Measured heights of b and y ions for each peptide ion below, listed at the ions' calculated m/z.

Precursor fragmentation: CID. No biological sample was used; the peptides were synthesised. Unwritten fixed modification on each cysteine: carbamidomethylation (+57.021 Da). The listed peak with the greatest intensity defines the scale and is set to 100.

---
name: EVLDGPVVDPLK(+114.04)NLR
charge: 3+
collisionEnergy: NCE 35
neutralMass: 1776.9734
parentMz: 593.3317
ms2:
- [1068.616, 1, "y8+"]
- [969.548, 2, "y7+"]
- [924.467, 2, "b9+"]
- [854.521, 3, "y6+"]
- [775.438, 57, "y13++"]
- [745.896, 1, "b13++"]
- [718.896, 100, "y12++"]
- [710.372, 18, "b7+"]
- [661.383, 87, "y11++"]
- [644.384, 1, "y4+"]
- [632.872, 51, "y10++"]
- [584.346, 5, "y9++"]
- [534.812, 25, "y8++"]
- [514.251, 3, "b5+"]
- [485.277, 60, "y7++"]
- [457.229, 2, "b4+"]
- [427.764, 57, "y6++"]
- [402.246, 10, "y3+"]
- [379.238, 2, "y5++"]
- [342.202, 1, "b3+"]
- [322.696, 7, "y4++"]
- [229.118, 12, "b2+"]
- [201.627, 4, "y3++"]

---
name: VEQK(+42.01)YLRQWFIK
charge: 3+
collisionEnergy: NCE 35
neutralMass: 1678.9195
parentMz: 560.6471
ms2:
- [790.933, 29, "y11++"]
- [726.411, 100, "y10++"]
- [721.403, 1, "y5+"]
- [710.872, 1, "b10++"]
- [662.382, 11, "y9++"]
- [577.329, 6, "y8++"]
- [527.282, 1, "b4+"]
- [495.798, 2, "y7++"]
- [439.256, 3, "y6++"]
- [229.118, 7, "b2+"]

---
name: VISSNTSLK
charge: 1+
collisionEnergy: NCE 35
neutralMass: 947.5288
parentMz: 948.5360
ms2:
- [849.468, 10, "y8+"]
- [802.430, 17, "b8+"]
- [736.384, 100, "y7+"]
- [689.346, 14, "b7+"]
- [649.352, 34, "y6+"]
- [602.314, 10, "b6+"]
- [562.320, 17, "y5+"]
- [501.267, 6, "b5+"]
- [448.277, 24, "y4+"]
- [347.229, 14, "y3+"]
- [300.192, 2, "b3+"]

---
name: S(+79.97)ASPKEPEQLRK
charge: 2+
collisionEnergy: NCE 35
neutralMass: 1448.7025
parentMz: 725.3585
ms2:
- [1124.642, 8, "y9+"]
- [1027.589, 1, "y8+"]
- [906.360, 2, "b8+"]
- [899.495, 14, "y7+"]
- [770.452, 39, "y6+"]
- [680.265, 13, "b6+"]
- [673.399, 2, "y5+"]
- [652.306, 16, "b11++"]
- [641.859, 39, "y11++"]
- [606.341, 28, "y10++"]
- [562.825, 100, "y9++"]
- [551.223, 1, "b5+"]
- [544.357, 9, "y4+"]
- [514.298, 4, "y8++"]
- [453.684, 4, "b8++"]
- [416.298, 2, "y3+"]
- [326.075, 1, "b3+"]
- [303.214, 1, "y2+"]